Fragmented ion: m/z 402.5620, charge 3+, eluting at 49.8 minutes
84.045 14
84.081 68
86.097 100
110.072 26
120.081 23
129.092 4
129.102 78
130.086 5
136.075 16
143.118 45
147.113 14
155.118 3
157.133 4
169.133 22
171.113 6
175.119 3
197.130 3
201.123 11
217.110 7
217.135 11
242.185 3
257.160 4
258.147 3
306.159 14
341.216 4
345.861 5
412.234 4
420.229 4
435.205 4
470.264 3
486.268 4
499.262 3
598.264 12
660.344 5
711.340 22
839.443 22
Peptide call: GIPVKLYEMR
How sure: firm
Next best: none
Molecular formula: C55H92N14O14S
Error: +0.3 ppm
Bonds covered: 7 of 9
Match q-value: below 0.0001
Protein's organism: Streptococcus mutans
Stretches of unproven order: G1-I2, P3-V4
Assigned peaks:
84.045 imm. E-H2O
84.081 imm. K-NH3
86.097 imm. L/I
136.075 imm. Y
143.118 a2
169.133 int PV-CO
171.113 b2
175.119 y1
197.130 int PV
242.185 int KL
306.159 y2
345.861 y8(3+)
420.229 y6(2+)
435.205 y3
598.264 y4
711.340 y5
839.443 y6

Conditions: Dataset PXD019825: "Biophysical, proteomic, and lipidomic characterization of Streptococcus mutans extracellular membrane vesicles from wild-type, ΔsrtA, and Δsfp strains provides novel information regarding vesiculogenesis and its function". Sample from Streptococcus mutans serotype C. The sample: material: cytoplasmic membrane; medium: Terleckyj defined medium; genotype: srtA deletion. Proteins were proteolysed with trypsin. The instrument used was Q Exactive HF.